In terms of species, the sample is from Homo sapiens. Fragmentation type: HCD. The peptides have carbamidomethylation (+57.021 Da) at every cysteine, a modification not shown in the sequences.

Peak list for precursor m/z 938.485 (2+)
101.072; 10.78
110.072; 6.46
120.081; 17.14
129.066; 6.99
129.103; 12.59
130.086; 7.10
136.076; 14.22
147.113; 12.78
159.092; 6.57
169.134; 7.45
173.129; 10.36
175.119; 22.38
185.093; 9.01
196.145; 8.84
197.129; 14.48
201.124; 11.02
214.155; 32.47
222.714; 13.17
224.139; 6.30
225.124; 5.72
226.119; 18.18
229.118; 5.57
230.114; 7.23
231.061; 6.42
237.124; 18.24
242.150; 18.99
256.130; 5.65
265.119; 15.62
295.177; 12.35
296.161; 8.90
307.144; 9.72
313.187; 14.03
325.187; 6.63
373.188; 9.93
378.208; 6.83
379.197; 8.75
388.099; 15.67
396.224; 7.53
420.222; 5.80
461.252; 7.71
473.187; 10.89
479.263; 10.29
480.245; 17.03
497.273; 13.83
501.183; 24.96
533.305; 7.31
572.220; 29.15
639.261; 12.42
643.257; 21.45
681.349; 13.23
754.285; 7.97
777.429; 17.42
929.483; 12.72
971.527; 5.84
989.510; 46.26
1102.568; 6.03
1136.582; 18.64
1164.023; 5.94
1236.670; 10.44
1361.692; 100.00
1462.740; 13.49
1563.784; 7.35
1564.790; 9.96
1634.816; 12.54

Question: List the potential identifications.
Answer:
1. QIATTPQFPDMILSASR - 99%

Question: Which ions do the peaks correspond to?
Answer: 1361.69 y(12) | 989.51 y(9) | 214.16 a(2) | 175.12 y(1) | 242.15 b(2) | 1136.58 y(10) | 226.12 internal PQ | 777.43 y(7) | 120.08 imm F | 313.19 b(3) | 497.27 b(5)-H2O | 1462.74 y(13) | 681.35 y(12)²⁺ | 929.48 prec-H2O²⁺ | 1634.82 y(15) | 295.18 b(3)-H2O | 201.12 internal LS | 101.07 a(1) | 173.13 internal LS-CO | 1564.79 y(14) iso1 | 373.19 internal PQF | 296.16 b(3)-NH3 | 396.22 b(4)-H2O | 1563.78 y(14) | 533.31 y(5) | 224.14 b(2)-H2O | 420.22 y(4) | 225.12 b(2)-NH3